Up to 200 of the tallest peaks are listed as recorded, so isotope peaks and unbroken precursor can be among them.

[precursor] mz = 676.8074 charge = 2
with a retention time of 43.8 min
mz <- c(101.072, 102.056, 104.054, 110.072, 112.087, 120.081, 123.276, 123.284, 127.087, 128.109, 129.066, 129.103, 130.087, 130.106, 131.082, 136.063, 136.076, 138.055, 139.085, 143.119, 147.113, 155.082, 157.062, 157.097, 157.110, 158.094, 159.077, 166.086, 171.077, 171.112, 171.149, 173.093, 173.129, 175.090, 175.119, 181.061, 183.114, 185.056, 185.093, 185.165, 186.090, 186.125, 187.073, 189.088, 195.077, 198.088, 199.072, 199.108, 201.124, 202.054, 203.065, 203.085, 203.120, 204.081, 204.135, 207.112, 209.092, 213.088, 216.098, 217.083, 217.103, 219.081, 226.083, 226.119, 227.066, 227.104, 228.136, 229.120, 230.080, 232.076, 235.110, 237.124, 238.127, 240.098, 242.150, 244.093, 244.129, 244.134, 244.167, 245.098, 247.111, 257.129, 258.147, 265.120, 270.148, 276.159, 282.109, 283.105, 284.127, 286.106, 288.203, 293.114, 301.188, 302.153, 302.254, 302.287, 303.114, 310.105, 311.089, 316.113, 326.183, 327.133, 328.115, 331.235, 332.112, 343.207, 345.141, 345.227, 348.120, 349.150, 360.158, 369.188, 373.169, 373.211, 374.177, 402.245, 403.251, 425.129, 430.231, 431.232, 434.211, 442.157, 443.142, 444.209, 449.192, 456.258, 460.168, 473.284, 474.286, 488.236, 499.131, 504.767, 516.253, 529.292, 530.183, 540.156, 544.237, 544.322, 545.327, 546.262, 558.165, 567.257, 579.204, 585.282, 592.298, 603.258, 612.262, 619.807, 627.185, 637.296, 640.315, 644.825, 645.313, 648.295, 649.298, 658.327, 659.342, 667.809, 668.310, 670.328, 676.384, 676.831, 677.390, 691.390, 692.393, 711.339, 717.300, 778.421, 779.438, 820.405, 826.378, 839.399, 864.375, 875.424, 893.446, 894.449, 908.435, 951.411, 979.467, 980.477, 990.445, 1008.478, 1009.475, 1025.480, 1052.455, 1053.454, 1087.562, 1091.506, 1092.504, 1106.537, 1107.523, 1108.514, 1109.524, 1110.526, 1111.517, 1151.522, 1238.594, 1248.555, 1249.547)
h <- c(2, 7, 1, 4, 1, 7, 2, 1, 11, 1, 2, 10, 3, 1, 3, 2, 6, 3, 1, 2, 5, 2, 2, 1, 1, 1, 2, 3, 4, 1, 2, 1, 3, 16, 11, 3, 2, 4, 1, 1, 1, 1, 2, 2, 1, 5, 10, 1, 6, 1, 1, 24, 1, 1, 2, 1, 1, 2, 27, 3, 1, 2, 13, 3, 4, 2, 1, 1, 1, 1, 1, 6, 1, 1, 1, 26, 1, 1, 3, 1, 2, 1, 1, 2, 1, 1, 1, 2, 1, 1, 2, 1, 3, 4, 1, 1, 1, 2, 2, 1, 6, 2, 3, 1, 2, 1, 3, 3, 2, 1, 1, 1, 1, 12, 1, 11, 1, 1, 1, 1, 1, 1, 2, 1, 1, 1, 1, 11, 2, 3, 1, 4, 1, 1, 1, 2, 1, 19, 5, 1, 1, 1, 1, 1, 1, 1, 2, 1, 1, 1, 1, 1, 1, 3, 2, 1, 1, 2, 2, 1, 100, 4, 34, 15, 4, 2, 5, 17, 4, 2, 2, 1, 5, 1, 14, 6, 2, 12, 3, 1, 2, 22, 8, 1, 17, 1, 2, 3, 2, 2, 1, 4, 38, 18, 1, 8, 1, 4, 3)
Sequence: NETDDSFAAGGIR
Assignment confidence: firm, 99%
Not ruled out: none found
PTMs: none
Theoretical neutral mass: 1351.6004 Da
Mass error: -0.1 ppm
Cleavages seen: 11 of 12
From protein: Serine/threonine-protein phosphatase (PP, D8LS29)
Position in protein: 360-372
Measured neutral mass: 1351.600 Da
Peptide ends: one end was not made by the enzyme
Order not shown by the fragments: N1-E2
Annotation: 175.119 y1 | 288.203 y2 | 345.227 y3 | 402.245 y4 | 473.284 y5 | 544.322 y6 | 691.390 y7 | 778.421 y8 | 893.446 y9 | 1008.478 y10 | 1109.524 y11 | 244.093 b2 | 345.141 b3 | 460.168 b4 | 157.110 y1-H2O | 158.094 y1-NH3 | 456.258 y5-NH3 | 1091.506 y11-H2O | 546.262 y11-H2O^2 | 226.083 b2-H2O | 227.066 b2-NH3 | 327.133 b3-H2O | 328.115 b3-NH3 | 442.157 b4-H2O | 443.142 b4-NH3 | 558.165 b5-NH3 | 216.098 a2 | 667.809 p-H2O^2 | 101.072 int(AG-CO) | 129.066 int(AG) | 143.119 int(GI-CO) | 171.112 int(GI) | 185.056 int(DS-H2O) | 186.090 int(AGG) | 189.088 int(TD-CO) | 199.072 int(TD-H2O) | 203.065 int(DS) | 207.112 int(SF-CO) | 217.083 int(TD) | 228.136 int(GGI) | 235.110 int(SF) | 332.112 int(TDD) | 102.056 immonium E | 112.087 immonium R-NH3 | 120.081 immonium F | 217.103 a2+i | 403.251 y4+i | 474.286 y5+i | 545.327 y6+i | 668.310 p-H2O^2+i | 692.393 y7+i | 894.449 y9+i | 1009.475 y10+i | 1092.504 y11-H2O+i | 1110.526 y11+i

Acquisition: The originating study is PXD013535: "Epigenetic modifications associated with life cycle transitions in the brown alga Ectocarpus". Source species: Ectocarpus siliculosus. The sample: strain: Ec32; material: histones from isolated nuclei; extract: acid-extracted histones, SDS-PAGE gel band, protease digest. Cleavage enzyme: trypsin. Mass spectrometer Q Exactive HF-X, fragmentation HCD.